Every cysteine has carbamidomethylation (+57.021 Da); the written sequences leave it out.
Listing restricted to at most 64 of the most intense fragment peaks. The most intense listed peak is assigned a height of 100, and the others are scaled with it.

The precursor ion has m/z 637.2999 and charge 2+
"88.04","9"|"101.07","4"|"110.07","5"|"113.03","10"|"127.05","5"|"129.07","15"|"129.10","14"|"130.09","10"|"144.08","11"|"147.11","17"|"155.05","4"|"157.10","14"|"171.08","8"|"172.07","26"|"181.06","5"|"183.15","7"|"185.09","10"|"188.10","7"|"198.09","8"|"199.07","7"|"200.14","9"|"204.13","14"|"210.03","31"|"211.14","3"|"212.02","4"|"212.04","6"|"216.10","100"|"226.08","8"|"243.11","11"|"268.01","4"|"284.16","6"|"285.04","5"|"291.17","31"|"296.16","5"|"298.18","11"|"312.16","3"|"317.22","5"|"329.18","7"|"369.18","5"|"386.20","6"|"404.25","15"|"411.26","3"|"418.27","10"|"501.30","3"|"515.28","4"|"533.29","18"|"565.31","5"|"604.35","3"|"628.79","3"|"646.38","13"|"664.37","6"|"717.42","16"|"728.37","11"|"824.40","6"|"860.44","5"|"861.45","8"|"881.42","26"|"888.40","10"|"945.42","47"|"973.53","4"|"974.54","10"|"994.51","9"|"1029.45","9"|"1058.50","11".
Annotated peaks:
- y1, 147.11
- y3, 317.22
- y4, 418.27
- y5, 565.31
- y6, 728.37
- y7, 888.40
- y8, 945.42
- y9, 1058.50
- b2, 216.10
- b3, 329.18
- b4, 386.20
- y1-H2O, 129.10
- y1-NH3, 130.09
- y5-CH4SO, 501.30
- y6-CH4SO, 664.37
- y7-CH4SO, 824.40
- y8-CH4SO, 881.42
- y9-CH4SO, 994.51
- b2-H2O, 198.09
- b2-NH3, 199.07
- b3-NH3, 312.16
- b4-NH3, 369.18
- a2, 188.10
- p-NH3^2, 628.79
Possible identities: {"TNIGCYM(ox)TGIK": 0.99}
Formula: C53H88N14O18S2; Calculated monoisotopic mass: 1272.5842 Da; Cleavages seen: 8 of 10; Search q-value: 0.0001; Measured neutral mass: 1272.585 Da
Likely interfering peptide: SPILEQSIQQK/2 at m/z 635.85, with b2 185.09, b3 298.18, b4 411.26, y7 860.44, y8 973.53

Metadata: Experimental condition: organism: Helicobacter pylori. Digestion of the proteins employed trypsin.